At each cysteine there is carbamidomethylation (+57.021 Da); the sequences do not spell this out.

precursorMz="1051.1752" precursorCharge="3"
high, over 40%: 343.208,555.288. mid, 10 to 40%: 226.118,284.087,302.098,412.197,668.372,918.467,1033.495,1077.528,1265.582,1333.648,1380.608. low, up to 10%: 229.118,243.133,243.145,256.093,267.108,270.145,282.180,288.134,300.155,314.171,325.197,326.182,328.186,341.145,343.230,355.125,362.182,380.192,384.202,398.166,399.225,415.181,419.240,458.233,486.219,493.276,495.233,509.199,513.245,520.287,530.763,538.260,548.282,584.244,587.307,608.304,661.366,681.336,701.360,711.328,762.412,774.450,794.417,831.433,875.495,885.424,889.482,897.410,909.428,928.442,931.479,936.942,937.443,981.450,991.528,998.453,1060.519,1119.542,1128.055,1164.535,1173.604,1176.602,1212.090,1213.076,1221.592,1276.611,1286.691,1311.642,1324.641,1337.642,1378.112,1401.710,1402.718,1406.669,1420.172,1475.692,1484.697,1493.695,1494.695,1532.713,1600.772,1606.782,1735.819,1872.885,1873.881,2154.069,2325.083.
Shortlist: {"ALEGDPQWTPAIHELLDTMDSYIPDPAR": "99%"}
Elemental formula: C140H211N35O46S | Calculated monoisotopic mass: 3150.4968 Da | Mass error: +2.2 ppm | Share of listed intensity explained: 83% | Bond coverage: 19 of 27 | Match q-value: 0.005 | Protein match: Elongation factor Tu (tuf, A0AAW4MQ48) | Protein positions: 178-205 | Residues whose order the peaks leave open: A1-E3, G4-D5, P6-Q7, P10-I12, P26-R28
Peak annotations: y3 (343.208), y5 (555.288), PQ internal (226.118), y8 (918.467), EGD-H2O internal (284.087), EGD internal (302.098), y23++ (1333.648), y9 (1033.495), y12 (1380.608), y6 (668.372), y11 (1265.582), y19++ (1077.528), PQW internal (412.197), b5 (486.219), y13 13C (1494.695), y16 13C (1873.881), y13 (1493.695), PQWT internal (513.245), y14 (1606.782), y7 (831.433), PAIHE internal (548.282), y10 (1164.535), PAIHEL internal (661.366), y16 (1872.885), y20++ (1128.055), y3-NH3 (326.182), LE internal (243.133), y15 (1735.819), y16++ 13C (937.443), HE internal (267.108), b3 (314.171), b7 (711.328), y19 (2154.069), LEGD internal (415.181), y5-NH3 (538.260), PAIH internal (419.240), b8 (897.410), IHE internal (380.192), y16++ (936.942), b9 (998.453), LD internal (229.118), TPA internal (270.145), y3-H2O (325.197), y23-H2O++ (1324.641), GDPQ internal (398.166), WT internal (288.134), DPQ internal (341.145), y22-NH3++ (1276.611), y21-H2O++ (1212.090), PQWTPA internal (681.336), y20-NH3++ (1119.542), y4 (458.233), y13-H2O (1475.692), IHEL internal (493.276), PAI internal (282.180), LEG internal (300.155), IHE-H2O internal (362.182)

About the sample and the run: The protein sample was treated with trypsin for digestion. Spectra from Q Exactive, fragmentation method HCD.